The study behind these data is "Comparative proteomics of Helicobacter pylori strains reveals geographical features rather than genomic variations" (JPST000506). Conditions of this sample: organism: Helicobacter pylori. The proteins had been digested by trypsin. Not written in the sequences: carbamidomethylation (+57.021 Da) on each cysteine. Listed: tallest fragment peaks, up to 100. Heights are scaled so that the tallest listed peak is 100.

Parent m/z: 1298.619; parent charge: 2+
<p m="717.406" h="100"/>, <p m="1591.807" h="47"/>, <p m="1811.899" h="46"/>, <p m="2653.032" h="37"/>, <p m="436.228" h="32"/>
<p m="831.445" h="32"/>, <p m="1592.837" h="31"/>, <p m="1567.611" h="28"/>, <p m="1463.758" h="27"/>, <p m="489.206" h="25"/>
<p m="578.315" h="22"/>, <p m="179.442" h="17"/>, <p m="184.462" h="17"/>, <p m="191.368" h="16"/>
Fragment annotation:
436.23: y3 +FNR
717.41: y6 +PAI
831.45: y7 +N
1463.76: y13
1591.81: y15 +GA
1811.90: y17 +GY
489.21: b5-H2O
Peptide call: GSQSFMFGYGAGTDVLFNPAIFNR
Conf.: highly likely
Modified residues: none; Calculated mass: 2595.2216 Da; Explained intensity: 65%; Cleavages seen: 6 of 23; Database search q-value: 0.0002; Observed mass: 2595.223 Da; Stretches of unproven order: G1-F7, G8-Y9, G10-A11, G12-F17, P19-I21, F22-R24